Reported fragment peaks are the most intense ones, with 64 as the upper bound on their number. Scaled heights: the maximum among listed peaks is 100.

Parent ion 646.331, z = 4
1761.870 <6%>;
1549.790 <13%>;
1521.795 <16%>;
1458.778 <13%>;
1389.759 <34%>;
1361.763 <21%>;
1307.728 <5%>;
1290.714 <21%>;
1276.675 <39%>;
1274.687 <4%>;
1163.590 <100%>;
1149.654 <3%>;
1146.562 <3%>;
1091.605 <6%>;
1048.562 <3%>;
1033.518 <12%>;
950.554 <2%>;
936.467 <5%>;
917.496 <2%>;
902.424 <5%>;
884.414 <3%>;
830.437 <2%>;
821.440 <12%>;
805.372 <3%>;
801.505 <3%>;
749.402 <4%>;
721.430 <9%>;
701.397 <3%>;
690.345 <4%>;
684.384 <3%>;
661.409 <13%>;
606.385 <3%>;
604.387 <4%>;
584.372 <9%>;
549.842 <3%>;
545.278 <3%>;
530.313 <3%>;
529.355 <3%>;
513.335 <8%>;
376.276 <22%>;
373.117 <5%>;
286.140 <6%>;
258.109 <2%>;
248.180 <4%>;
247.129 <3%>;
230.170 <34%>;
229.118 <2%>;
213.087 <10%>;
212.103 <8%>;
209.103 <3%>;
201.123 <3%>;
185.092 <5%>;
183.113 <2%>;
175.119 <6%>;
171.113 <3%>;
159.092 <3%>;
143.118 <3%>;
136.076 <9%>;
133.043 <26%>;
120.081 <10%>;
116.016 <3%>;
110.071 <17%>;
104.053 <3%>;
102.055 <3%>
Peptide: [TMT6plex]-GFLTERDDILC[Carbamidomethyl]PDC[Carbamidomethyl]GK[TMT6plex]DI
Est. probability: 0.99
Competing matches: nothing close
PTMs: a TMT 6/10/11-plex tag on the N-terminus, carbamidomethylation on C11, carbamidomethylation on C14 and a TMT 6/10/11-plex tag on K16
Monoisotopic mass: 2581.2922 Da
Organism: Homo sapiens
Annotation:
1761.870 <6%> [b13];
1549.790 <13%> [b11];
1521.795 <16%> [a11];
1458.778 <13%> [unknown];
1389.759 <34%> [b10];
1361.763 <21%> [a10];
1307.728 <5%> [unknown];
1290.714 <21%> [unknown];
1276.675 <39%> [b9];
1274.687 <4%> [unknown];
1163.590 <100%> [b8];
1149.654 <3%> [unknown];
1146.562 <3%> [b8-NH3];
1091.605 <6%> [unknown];
1048.562 <3%> [b7];
1033.518 <12%> [y7];
950.554 <2%> [unknown];
936.467 <5%> [y6];
917.496 <2%> [unknown];
902.424 <5%> [int(PDC[Carbamidomethyl]GK[TMT6plex]D)];
884.414 <3%> [unknown];
830.437 <2%> [unknown];
821.440 <12%> [y5];
805.372 <3%> [unknown];
801.505 <3%> [unknown];
749.402 <4%> [unknown];
721.430 <9%> [unknown];
701.397 <3%> [unknown];
690.345 <4%> [int(DC[Carbamidomethyl]GK[TMT6plex])];
684.384 <3%> [unknown];
661.409 <13%> [y4];
606.385 <3%> [unknown];
604.387 <4%> [y3];
584.372 <9%> [unknown];
549.842 <3%> [unknown];
545.278 <3%> [unknown];
530.313 <3%> [int(GK[TMT6plex]D)];
529.355 <3%> [unknown];
513.335 <8%> [unknown];
376.276 <22%> [unknown];
373.117 <5%> [int(C[Carbamidomethyl]PD)];
286.140 <6%> [unknown];
258.109 <2%> [unknown];
248.180 <4%> [unknown];
247.129 <3%> [y2];
230.170 <34%> [intact tag];
229.118 <2%> [y2-H2O];
213.087 <10%> [int(PD)];
212.103 <8%> [unknown];
209.103 <3%> [unknown];
201.123 <3%> [unknown];
185.092 <5%> [int(PD-CO)];
183.113 <2%> [unknown];
175.119 <6%> [unknown];
171.113 <3%> [unknown];
159.092 <3%> [unknown];
143.118 <3%> [unknown];
136.076 <9%> [unknown];
133.043 <26%> [imm C(cam)];
120.081 <10%> [imm F];
116.016 <3%> [unknown];
110.071 <17%> [unknown];
104.053 <3%> [unknown];
102.055 <3%> [imm E]

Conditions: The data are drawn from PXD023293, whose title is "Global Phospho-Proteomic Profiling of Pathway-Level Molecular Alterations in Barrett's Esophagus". Source species: Homo sapiens. Sample details: material: esophageal biopsy; multiplexed: Barrett's esophagus, paired adjacent normal and non-Barrett's control biopsies. Digestion enzyme: trypsin. The instrument used was Q Exactive HF-X. Multiply charged fragments may be listed at their singly charged m/z, since the data were charge-deconvoluted.